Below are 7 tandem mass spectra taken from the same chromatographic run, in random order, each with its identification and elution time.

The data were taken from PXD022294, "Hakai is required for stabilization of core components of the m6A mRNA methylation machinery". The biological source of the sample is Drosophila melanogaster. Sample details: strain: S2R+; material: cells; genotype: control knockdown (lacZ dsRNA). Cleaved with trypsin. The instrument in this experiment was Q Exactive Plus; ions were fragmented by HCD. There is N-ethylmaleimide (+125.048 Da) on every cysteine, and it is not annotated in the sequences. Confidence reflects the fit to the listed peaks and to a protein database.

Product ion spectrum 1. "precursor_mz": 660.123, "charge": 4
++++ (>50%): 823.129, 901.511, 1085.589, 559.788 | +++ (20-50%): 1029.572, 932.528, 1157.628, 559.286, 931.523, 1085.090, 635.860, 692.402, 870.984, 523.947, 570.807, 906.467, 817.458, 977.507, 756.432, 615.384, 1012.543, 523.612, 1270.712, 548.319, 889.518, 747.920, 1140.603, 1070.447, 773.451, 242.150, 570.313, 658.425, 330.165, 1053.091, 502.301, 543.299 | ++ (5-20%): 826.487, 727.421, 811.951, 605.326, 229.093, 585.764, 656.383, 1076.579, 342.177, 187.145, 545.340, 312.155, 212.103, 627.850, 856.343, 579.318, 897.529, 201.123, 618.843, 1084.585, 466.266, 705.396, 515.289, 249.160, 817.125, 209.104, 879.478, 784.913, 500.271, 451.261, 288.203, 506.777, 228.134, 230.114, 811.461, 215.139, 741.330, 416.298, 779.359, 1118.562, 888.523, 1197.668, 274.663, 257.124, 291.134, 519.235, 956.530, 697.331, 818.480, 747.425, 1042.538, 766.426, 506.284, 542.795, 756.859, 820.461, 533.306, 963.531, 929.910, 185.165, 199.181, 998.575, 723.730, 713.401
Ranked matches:
1. AVGLKPM(ox)LATQQLLQQGADIEKIR 0.99
Peak assignments:
| m/z | ion |
|---|---|
| 288.203 | y2+ |
| 416.298 | y3+ |
| 545.340 | y4+ |
| 658.425 | y5+ |
| 773.451 | y6+ |
| 901.511 | y8+ |
| 451.261 | y8++ |
| 1029.572 | y9+ |
| 515.289 | y9++ |
| 1157.628 | y10+ |
| 579.318 | y10++ |
| 1270.712 | y11+ |
| 635.860 | y11++ |
| 692.402 | y12++ |
| 756.432 | y13++ |
| 820.461 | y14++ |
| 870.984 | y15++ |
| 1085.090 | y19++ |
| 723.730 | y19+++ |
| 766.426 | y20+++ |
| 823.129 | y22+++ |
| 228.134 | b3+ |
| 713.401 | b7+ |
| 826.487 | b8+ |
| 897.529 | b9+ |
| 998.575 | b10+ |
| 627.850 | b12++ |
| 1012.543 | y9-NH3+ |
| 506.284 | y9-H2O++ |
| 506.777 | y9-NH3++ |
| 1140.603 | y10-NH3+ |
| 570.313 | y10-H2O++ |
| 570.807 | y10-NH3++ |
| 747.425 | y13-H2O++ |
| 747.920 | y13-NH3++ |
| 811.461 | y14-H2O++ |
| 811.951 | y14-NH3++ |
| 1053.091 | y19-CH4SO++ |
| 1076.579 | y19-NH3++ |
| 618.843 | b12-H2O++ |
| 212.103 | int. TQ-H2O |
| 230.114 | int. TQ |
| 242.150 | int. QL |
| 257.124 | int. QQ |
| 1085.589 | y19++ 13C |
Eluted at 169.9 min

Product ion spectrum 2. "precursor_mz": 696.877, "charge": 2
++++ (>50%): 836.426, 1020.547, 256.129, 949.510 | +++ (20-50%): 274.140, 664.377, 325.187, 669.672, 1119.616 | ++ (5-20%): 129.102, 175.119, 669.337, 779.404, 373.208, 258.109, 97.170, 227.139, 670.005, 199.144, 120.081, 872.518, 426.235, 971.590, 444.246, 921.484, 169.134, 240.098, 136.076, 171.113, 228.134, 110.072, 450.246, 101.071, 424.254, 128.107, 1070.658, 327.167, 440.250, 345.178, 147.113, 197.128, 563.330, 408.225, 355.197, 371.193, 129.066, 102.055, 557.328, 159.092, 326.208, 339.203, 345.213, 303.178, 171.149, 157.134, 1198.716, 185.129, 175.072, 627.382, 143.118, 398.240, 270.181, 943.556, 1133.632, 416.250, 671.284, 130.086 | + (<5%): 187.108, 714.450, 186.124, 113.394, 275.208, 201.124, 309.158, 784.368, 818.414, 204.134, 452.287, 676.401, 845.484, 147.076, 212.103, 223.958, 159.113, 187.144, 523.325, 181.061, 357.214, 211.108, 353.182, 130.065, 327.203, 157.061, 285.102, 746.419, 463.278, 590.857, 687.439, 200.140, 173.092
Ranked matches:
1. SSVVALGDTLFQR 0.99
Peak assignments:
| m/z | ion |
|---|---|
| 175.119 | y1+ |
| 303.178 | y2+ |
| 450.246 | y3+ |
| 563.330 | y4+ |
| 664.377 | y5+ |
| 779.404 | y6+ |
| 836.426 | y7+ |
| 949.510 | y8+ |
| 1020.547 | y9+ |
| 1119.616 | y10+ |
| 175.072 | b2+ |
| 274.140 | b3+ |
| 373.208 | b4+ |
| 444.246 | b5+ |
| 557.328 | b6+ |
| 818.414 | y7-H2O+ |
| 157.061 | b2-H2O+ |
| 256.129 | b3-H2O+ |
| 355.197 | b4-H2O+ |
| 426.235 | b5-H2O+ |
| 147.076 | a2+ |
| 345.213 | a4+ |
| 416.250 | a5+ |
| 143.118 | int. VA-CO |
| 157.134 | int. AL-CO |
| 159.113 | int. SV-CO |
| 171.113 | int. VA |
| 171.149 | int. VV-CO |
| 185.129 | int. AL |
| 187.108 | int. SV |
| 199.144 | int. VV |
| 270.181 | int. VVA |
| 357.214 | int. SVVA |
| 101.071 | Q immonium |
| 120.081 | F immonium |
Eluted at 167.8 min

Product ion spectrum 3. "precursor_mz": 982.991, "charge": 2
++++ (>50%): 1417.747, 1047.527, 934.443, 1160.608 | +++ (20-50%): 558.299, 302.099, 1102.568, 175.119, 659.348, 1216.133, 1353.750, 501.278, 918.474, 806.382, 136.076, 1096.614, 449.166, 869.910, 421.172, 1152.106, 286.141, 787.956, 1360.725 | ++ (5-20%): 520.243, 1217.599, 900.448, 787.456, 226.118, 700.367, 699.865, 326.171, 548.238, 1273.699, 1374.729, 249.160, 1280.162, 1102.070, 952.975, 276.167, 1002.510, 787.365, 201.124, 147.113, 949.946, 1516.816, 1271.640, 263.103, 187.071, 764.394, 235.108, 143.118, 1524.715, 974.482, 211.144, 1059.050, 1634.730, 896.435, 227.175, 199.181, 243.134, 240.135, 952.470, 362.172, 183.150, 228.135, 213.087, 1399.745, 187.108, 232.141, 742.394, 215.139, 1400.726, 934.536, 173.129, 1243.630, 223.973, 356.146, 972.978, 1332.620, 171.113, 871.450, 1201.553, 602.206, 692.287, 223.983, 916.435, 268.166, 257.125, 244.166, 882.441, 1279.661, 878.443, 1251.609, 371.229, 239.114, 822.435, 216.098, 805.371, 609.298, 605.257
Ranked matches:
1. GEDFVGSLLLQM(ox)TGPQTR 0.99
Peak assignments:
| m/z | ion |
|---|---|
| 175.119 | y1+ |
| 276.167 | y2+ |
| 501.278 | y4+ |
| 558.299 | y5+ |
| 659.348 | y6+ |
| 806.382 | y7+ |
| 934.443 | y8+ |
| 1047.527 | y9+ |
| 1160.608 | y10+ |
| 1273.699 | y11+ |
| 1360.725 | y12+ |
| 1417.747 | y13+ |
| 1516.816 | y14+ |
| 187.071 | b2+ |
| 302.099 | b3+ |
| 449.166 | b4+ |
| 548.238 | b5+ |
| 605.257 | b6+ |
| 692.287 | b7+ |
| 805.371 | b8+ |
| 916.435 | y8-H2O+ |
| 1096.614 | y10-CH4SO+ |
| 1353.750 | y13-CH4SO+ |
| 1399.745 | y13-H2O+ |
| 1400.726 | y13-NH3+ |
| 700.367 | y13-H2O++ |
| 787.365 | b8-H2O+ |
| 900.448 | b9-H2O+ |
| 421.172 | a4+ |
| 520.243 | a5+ |
| 974.482 | p-NH3++ |
| 173.129 | int. SL-CO |
| 199.181 | int. LL-CO |
| 201.124 | int. SL |
| 226.118 | int. PQ |
| 227.175 | int. LL |
| 235.108 | int. DF-CO |
| 263.103 | int. DF |
| 362.172 | int. DFV |
| 371.229 | int. GSLL |
Eluted at 184.0 min

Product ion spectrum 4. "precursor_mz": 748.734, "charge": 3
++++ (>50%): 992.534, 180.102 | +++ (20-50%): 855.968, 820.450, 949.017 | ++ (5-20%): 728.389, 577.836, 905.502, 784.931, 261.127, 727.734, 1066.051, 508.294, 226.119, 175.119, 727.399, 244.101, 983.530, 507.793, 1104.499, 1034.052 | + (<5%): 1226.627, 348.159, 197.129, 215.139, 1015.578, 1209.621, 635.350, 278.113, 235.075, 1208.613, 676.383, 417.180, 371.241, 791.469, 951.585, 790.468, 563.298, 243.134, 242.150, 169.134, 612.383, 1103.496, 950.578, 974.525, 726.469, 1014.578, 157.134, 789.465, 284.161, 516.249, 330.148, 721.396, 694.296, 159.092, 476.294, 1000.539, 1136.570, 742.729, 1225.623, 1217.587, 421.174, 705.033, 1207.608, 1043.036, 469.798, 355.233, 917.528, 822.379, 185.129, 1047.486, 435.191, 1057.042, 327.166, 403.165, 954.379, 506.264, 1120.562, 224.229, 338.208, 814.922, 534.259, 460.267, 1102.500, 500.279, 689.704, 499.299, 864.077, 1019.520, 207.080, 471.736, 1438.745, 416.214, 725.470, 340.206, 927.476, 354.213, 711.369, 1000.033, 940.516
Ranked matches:
1. IM(ox)SSVAAIWDSELGQLRPVR 0.99
Peak assignments:
| m/z | ion |
|---|---|
| 175.119 | y1+ |
| 371.241 | y3+ |
| 469.798 | y8++ |
| 577.836 | y10++ |
| 635.350 | y11++ |
| 728.389 | y12++ |
| 784.931 | y13++ |
| 820.450 | y14++ |
| 855.968 | y15++ |
| 905.502 | y16++ |
| 949.017 | y17++ |
| 992.534 | y18++ |
| 1066.051 | y19++ |
| 261.127 | b2+ |
| 348.159 | b3+ |
| 435.191 | b4+ |
| 534.259 | b5+ |
| 354.213 | y3-NH3+ |
| 1438.745 | y12-NH3+ |
| 983.530 | y18-H2O++ |
| 1034.052 | y19-CH4SO++ |
| 1057.042 | y19-H2O++ |
| 197.129 | b2-CH4SO+ |
| 284.161 | b3-CH4SO+ |
| 330.148 | b3-H2O+ |
| 417.180 | b4-H2O+ |
| 516.249 | b5-H2O+ |
| 506.264 | a5+ |
| 727.399 | p-CH4SO+++ |
| 742.729 | p-H2O+++ |
| 157.134 | int. AI-CO |
| 185.129 | int. AI |
| 207.080 | int. M(ox)S-CO |
| 215.139 | int. EL-CO |
| 235.075 | int. M(ox)S |
| 242.150 | int. QL |
| 243.134 | int. EL |
| 355.233 | int. VAAI |
| 421.174 | int. M(ox)SSV |
| 159.092 | W immonium |
| 727.734 | p-CH4SO+++ 13C |
Eluted at 200.4 min

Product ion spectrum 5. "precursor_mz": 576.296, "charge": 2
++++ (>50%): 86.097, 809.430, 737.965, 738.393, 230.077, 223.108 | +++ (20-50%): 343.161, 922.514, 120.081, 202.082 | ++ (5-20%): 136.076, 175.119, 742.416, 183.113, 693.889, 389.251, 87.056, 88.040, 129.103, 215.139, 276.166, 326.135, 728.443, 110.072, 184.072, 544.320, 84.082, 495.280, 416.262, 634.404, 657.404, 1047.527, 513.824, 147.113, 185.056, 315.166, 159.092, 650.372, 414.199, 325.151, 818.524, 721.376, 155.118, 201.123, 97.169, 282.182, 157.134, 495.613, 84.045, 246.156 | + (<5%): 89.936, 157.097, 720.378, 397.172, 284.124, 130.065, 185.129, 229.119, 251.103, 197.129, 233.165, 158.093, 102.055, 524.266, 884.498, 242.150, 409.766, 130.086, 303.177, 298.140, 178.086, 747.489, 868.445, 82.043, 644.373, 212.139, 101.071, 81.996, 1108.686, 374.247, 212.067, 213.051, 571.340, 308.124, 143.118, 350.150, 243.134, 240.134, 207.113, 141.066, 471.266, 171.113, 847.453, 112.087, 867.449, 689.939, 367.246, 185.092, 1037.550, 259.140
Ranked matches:
1. NDLAYWLTR 0.99
Peak assignments:
| m/z | ion |
|---|---|
| 175.119 | y1+ |
| 276.166 | y2+ |
| 389.251 | y3+ |
| 738.393 | y5+ |
| 809.430 | y6+ |
| 922.514 | y7+ |
| 1037.550 | y8+ |
| 230.077 | b2+ |
| 343.161 | b3+ |
| 414.199 | b4+ |
| 158.093 | y1-NH3+ |
| 259.140 | y2-NH3+ |
| 720.378 | y5-H2O+ |
| 212.067 | b2-H2O+ |
| 213.051 | b2-NH3+ |
| 325.151 | b3-H2O+ |
| 326.135 | b3-NH3+ |
| 397.172 | b4-NH3+ |
| 87.056 | a1+ |
| 202.082 | a2+ |
| 315.166 | a3+ |
| 157.134 | int. LA-CO |
| 185.129 | int. LA |
| 197.129 | int. LT-H2O |
| 201.123 | int. DL-CO |
| 215.139 | int. LT |
| 229.119 | int. DL |
| 350.150 | int. YW |
| 86.097 | L/I immonium |
| 88.040 | D immonium |
| 112.087 | R-NH3 immonium |
| 136.076 | Y immonium |
| 159.092 | W immonium |
Eluted at 162.0 min

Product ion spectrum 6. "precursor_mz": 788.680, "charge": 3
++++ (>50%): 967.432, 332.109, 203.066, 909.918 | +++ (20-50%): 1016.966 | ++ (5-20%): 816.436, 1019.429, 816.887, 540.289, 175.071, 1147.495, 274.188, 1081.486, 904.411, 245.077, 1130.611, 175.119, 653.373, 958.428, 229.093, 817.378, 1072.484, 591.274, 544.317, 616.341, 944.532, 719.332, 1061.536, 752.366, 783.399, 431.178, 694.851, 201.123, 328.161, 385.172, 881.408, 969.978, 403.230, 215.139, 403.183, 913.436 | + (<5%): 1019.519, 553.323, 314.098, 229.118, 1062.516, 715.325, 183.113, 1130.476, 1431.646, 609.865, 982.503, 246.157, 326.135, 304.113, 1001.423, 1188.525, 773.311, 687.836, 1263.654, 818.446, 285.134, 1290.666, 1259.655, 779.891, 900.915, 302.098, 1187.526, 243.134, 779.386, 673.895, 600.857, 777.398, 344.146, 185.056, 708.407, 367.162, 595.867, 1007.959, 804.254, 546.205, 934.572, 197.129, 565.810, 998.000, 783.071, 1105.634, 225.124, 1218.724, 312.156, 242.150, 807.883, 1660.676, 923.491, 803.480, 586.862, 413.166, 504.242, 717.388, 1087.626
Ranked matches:
1. SDEVDGEEDEEWKYIHEVR 0.99
Peak assignments:
| m/z | ion |
|---|---|
| 175.119 | y1+ |
| 274.188 | y2+ |
| 403.230 | y3+ |
| 540.289 | y4+ |
| 653.373 | y5+ |
| 816.436 | y6+ |
| 944.532 | y7+ |
| 1130.611 | y8+ |
| 565.810 | y8++ |
| 1259.655 | y9+ |
| 694.851 | y10++ |
| 752.366 | y11++ |
| 816.887 | y12++ |
| 881.408 | y13++ |
| 909.918 | y14++ |
| 967.432 | y15++ |
| 1016.966 | y16++ |
| 1081.486 | y17++ |
| 203.066 | b2+ |
| 332.109 | b3+ |
| 431.178 | b4+ |
| 546.205 | b5+ |
| 807.883 | y12-H2O++ |
| 900.915 | y14-H2O++ |
| 958.428 | y15-H2O++ |
| 1007.959 | y16-H2O++ |
| 1072.484 | y17-H2O++ |
| 185.056 | b2-H2O+ |
| 314.098 | b3-H2O+ |
| 413.166 | b4-H2O+ |
| 175.071 | a2+ |
| 304.113 | a3+ |
| 403.183 | a4+ |
| 201.123 | int. EV-CO |
| 229.118 | int. EV |
| 245.077 | int. DE |
| 302.098 | int. DGE |
| 326.135 | int. DEV-H2O |
| 344.146 | int. DEV |
Eluted at 120.5 min

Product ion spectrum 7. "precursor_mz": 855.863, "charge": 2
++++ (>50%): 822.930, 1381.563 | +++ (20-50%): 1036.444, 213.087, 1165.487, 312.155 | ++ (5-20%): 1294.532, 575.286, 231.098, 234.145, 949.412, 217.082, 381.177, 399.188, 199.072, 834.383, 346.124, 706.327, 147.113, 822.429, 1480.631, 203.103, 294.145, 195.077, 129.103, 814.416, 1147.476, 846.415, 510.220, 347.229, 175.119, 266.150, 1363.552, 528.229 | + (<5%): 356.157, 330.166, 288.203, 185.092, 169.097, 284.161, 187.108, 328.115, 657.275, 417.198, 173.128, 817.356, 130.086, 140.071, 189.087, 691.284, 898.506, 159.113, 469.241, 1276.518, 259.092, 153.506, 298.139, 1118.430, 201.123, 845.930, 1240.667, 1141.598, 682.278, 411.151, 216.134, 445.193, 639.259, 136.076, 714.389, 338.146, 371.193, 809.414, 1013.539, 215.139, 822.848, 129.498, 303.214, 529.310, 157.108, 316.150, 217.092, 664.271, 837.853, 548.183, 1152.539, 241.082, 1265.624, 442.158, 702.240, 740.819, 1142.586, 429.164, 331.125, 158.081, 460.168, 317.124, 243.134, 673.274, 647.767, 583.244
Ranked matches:
1. ETVSEESDQMCLSK 0.99
Peak assignments:
| m/z | ion |
|---|---|
| 147.113 | y1+ |
| 234.145 | y2+ |
| 347.229 | y3+ |
| 575.286 | y4+ |
| 706.327 | y5+ |
| 834.383 | y6+ |
| 949.412 | y7+ |
| 1036.444 | y8+ |
| 1165.487 | y9+ |
| 583.244 | y9++ |
| 1294.532 | y10+ |
| 647.767 | y10++ |
| 1381.563 | y11+ |
| 691.284 | y11++ |
| 1480.631 | y12+ |
| 740.819 | y12++ |
| 231.098 | b2+ |
| 330.166 | b3+ |
| 417.198 | b4+ |
| 129.103 | y1-H2O+ |
| 130.086 | y1-NH3+ |
| 216.134 | y2-H2O+ |
| 817.356 | y6-NH3+ |
| 1147.476 | y9-H2O+ |
| 1276.518 | y10-H2O+ |
| 639.259 | y10-NH3++ |
| 1363.552 | y11-H2O+ |
| 682.278 | y11-H2O++ |
| 213.087 | b2-H2O+ |
| 312.155 | b3-H2O+ |
| 399.188 | b4-H2O+ |
| 528.229 | b5-H2O+ |
| 657.275 | b6-H2O+ |
| 1118.430 | b10-H2O+ |
| 203.103 | a2+ |
| 159.113 | int. VS-CO |
| 169.097 | int. VS-H2O |
| 173.128 | int. TV-CO |
| 187.108 | int. VS |
| 189.087 | int. SE-CO |
| 199.072 | int. SE-H2O |
| 201.123 | int. TV |
| 217.082 | int. SE |
| 241.082 | int. EE-H2O |
| 259.092 | int. EE |
| 298.139 | int. VSE-H2O |
| 316.150 | int. VSE |
| 328.115 | int. SEE-H2O |
| 331.125 | int. SDQ |
| 346.124 | int. SEE |
| 445.193 | int. VSEE |
| 460.168 | int. ESDQ |
Eluted at 106.6 min